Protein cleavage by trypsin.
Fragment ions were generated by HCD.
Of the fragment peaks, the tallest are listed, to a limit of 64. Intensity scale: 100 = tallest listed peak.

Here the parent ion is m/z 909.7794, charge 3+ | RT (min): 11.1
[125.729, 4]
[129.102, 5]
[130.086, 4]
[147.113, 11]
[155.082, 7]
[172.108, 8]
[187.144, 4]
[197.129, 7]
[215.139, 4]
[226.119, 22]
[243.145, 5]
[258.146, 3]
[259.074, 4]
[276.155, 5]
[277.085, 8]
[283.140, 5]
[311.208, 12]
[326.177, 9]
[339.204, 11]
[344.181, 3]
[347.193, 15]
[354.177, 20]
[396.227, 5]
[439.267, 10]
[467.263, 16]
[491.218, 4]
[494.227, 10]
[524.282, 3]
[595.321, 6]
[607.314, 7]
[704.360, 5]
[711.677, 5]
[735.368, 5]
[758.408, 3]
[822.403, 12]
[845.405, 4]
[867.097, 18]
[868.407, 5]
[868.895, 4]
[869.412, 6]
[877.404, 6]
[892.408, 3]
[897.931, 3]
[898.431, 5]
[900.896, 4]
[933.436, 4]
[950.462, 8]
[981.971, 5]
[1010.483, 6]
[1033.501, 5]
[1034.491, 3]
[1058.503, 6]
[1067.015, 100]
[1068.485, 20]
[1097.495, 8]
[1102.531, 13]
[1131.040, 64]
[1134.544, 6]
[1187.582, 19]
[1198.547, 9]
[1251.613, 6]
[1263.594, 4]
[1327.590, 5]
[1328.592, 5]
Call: GAPGAIGAP(+15.99)GPAGASGDRGEAGAAGPSGPAGPR, probability 40%
What each peak is: y25 2+ (1067.02), y27 2+ (1131.04), b3 (226.12), b5 (354.18), y28 2+ (1187.58), y31 3+ (867.10), b6 (467.26), y26 2+ (1102.53), internal PGAI (339.20), a6 (439.27), internal PG (155.08), b8 (595.32), y24 2+ (1010.48), y15 (1251.61), y25-NH3 2+ (1058.50), y20 2+ (869.41), y16 2+ (704.36), y23 2+ (981.97), b4 (283.14), y21 2+ isotope (898.43), internal PGAIG (396.23), y22 2+ (933.44), b7 (524.28), y21 2+ (897.93)